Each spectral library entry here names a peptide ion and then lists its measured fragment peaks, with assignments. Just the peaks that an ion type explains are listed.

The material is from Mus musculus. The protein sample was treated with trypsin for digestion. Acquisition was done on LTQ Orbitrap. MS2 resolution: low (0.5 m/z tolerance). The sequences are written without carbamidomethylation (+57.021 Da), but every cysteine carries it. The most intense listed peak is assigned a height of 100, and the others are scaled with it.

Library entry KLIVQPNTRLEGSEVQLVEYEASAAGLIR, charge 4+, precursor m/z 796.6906
ion 288.3: 6 "y2";
ion 401.4: 9 "y3";
ion 458.4: 43 "y4";
ion 459.5: 8 "y4 iso1";
ion 529.4: 32 "y5";
ion 530.5: 7 "y5 iso1";
ion 600.5: 12 "y6";
ion 669.5: 10 "y7-18 or b18^3+";
ion 758.4: 11 "y8";
ion 809.7: 10 "b21^3+ or y15^2+";
ion 832.8: 13 "b15^2+";
ion 862.3: 23 "b23^3+ or y24-18^3+";
ion 897.4: 8 "b16^2+";
ion 910.0: 100 "b25^3+";
ion 953.8: 8 "b17^2+";
ion 966.6: 46 "b27^3+";
ion 1004.2: 77 "b28^3+";
ion 1067.7: 21 "y20^2+ or b19^2+";
ion 1213.9: 4 "b21^2+"
Est. probability: 0.99

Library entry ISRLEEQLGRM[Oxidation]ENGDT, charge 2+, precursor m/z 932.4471
ion 599.4: 6 "b5";
ion 600.4: 3 "b5 iso1";
ion 728.5: 7 "b6";
ion 729.6: 4 "b6 iso1";
ion 873.2: 100 "b15^2+";
ion 878.4: 22 "y8-17";
ion 923.6: 50 "precursor-18^2+";
ion 1265.5: 4 "y11";
ion 1266.5: 2 "y11 iso1"
Est. probability: 0.99

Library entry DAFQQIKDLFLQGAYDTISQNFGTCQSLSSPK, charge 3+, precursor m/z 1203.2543
ion 878.2: 22 "y16^2+";
ion 906.3: 43 "y8";
ion 1007.3: 29 "y9";
ion 1017.2: 19 "y18^2+";
ion 1025.6: 37 "b18-18^2+";
ion 1034.7: 37 "b18^2+";
ion 1059.5: 22 "b9";
ion 1064.5: 79 "y10";
ion 1065.5: 27 "y10 iso1";
ion 1078.0: 28 "b19^2+";
ion 1081.0: 30 "y20^2+";
ion 1142.3: 41 "b20^2+";
ion 1145.5: 43 "y21^2+";
ion 1273.0: 100 "b22^2+";
ion 1275.4: 18 "y23^2+";
ion 1301.3: 40 "b23^2+";
ion 1319.6: 27 "b11";
ion 1325.6: 66 "y12";
ion 1326.6: 19 "y12 iso1";
ion 1447.7: 35 "b12";
ion 1453.8: 25 "y13";
ion 1486.7: 21 "b13-18 or b26-18^2+";
ion 1540.9: 40 "y14";
ion 1541.8: 36 "y14 iso1";
ion 1595.9: 97 "b28^2+";
ion 1639.6: 87 "b29^2+";
ion 1683.0: 92 "b30^2+"
Est. probability: 0.99

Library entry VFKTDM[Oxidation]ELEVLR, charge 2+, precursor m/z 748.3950
ion 288.4: 5 "y2";
ion 375.3: 5 "b3";
ion 476.4: 14 "b4";
ion 516.3: 15 "y4";
ion 591.5: 12 "b5";
ion 625.5: 81 "y10^2+";
ion 629.5: 14 "y5";
ion 699.2: 37 "y11^2+";
ion 738.1: 51 "b6";
ion 739.4: 82 "precursor-18^2+";
ion 758.4: 8 "y6";
ion 867.4: 9 "b7";
ion 905.5: 38 "y7";
ion 906.5: 20 "y7 iso1";
ion 980.3: 8 "b8";
ion 1020.4: 39 "y8";
ion 1021.6: 16 "y8 iso1";
ion 1103.6: 18 "y9-18";
ion 1109.4: 9 "b9";
ion 1121.6: 100 "y9";
ion 1122.6: 38 "y9 iso1";
ion 1208.6: 7 "b10";
ion 1249.6: 17 "y10";
ion 1321.6: 12 "b11"
Est. probability: 0.99